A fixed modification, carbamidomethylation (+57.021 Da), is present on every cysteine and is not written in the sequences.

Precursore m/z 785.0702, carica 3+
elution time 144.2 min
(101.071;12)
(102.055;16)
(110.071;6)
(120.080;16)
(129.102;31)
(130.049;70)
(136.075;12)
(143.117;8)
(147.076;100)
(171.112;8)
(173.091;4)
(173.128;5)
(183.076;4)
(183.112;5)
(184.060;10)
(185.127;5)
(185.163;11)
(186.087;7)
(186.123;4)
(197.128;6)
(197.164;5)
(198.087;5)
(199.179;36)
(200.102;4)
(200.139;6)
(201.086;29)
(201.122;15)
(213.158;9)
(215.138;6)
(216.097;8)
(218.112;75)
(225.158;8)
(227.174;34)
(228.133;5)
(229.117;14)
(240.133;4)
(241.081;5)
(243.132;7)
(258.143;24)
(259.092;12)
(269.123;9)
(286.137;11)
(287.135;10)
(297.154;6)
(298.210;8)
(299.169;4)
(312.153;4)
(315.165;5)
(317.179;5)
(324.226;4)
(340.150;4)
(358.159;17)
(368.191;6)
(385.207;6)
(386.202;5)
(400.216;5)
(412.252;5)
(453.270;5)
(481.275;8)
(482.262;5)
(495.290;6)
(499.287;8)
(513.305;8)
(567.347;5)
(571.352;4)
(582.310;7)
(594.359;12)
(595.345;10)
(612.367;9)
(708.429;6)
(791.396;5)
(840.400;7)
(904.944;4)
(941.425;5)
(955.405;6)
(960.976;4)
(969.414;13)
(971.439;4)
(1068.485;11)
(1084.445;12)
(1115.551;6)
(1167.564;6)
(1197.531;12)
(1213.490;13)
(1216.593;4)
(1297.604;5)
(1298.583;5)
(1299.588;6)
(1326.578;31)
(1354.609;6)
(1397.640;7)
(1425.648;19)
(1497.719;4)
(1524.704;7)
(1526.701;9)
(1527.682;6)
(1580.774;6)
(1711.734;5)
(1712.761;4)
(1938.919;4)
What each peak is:
y1: 147.08
y2: 218.11
y3: 317.18
b2: 227.17
b3: 298.21
b4: 412.25
b5: 513.31
b6: 612.37
b13: 1580.77
b15^2: 904.94
y1-NH3: 130.05
y2-H2O: 200.10
y2-NH3: 201.09
y3-H2O: 299.17
b5-H2O: 495.29
b6-H2O: 594.36
b6-NH3: 595.35
b7-NH3: 708.43
b10-NH3: 1115.55
a2: 199.18
int. VA-CO: 143.12
int. VA: 171.11
int. TV-CO: 173.13
int. TV-H2O: 183.11
int. LA: 185.13
int. VI-CO: 185.16
int. AN: 186.09
int. NT-H2O: 198.09
int. TV: 201.12
int. VI: 213.16
int. IE-CO: 215.14
int. NT: 216.10
int. EV: 229.12
int. EE-H2O: 241.08
int. IE: 243.13
int. EE: 259.09
int. ANT-H2O: 269.12
int. ANT: 287.14
int. NTV-H2O: 297.15
int. NTV: 315.17
int. IED-H2O: 340.15
int. IED: 358.16
int. ANTV: 386.20
int. LANT: 400.22
Q immonium: 101.07
E immonium: 102.06
Y immonium: 136.08
Call: LLANTVIEDYRYEVEEVVAQ 99%
Calculated monoisotopic mass: 2352.1849 Da
Matched intensity: 61%
Backbone bonds with an ion: 10 of 19
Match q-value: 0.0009

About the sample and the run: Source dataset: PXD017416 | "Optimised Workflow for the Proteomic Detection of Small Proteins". This one is from Bacillus subtilis subsp. subtilis str. 168. Sample details: strain: 168 trp+; material: cells (intracellular proteins); extract: Lys-C digest; method: Q Exactive, HCD. For these spectra the fragmentation method was HCD.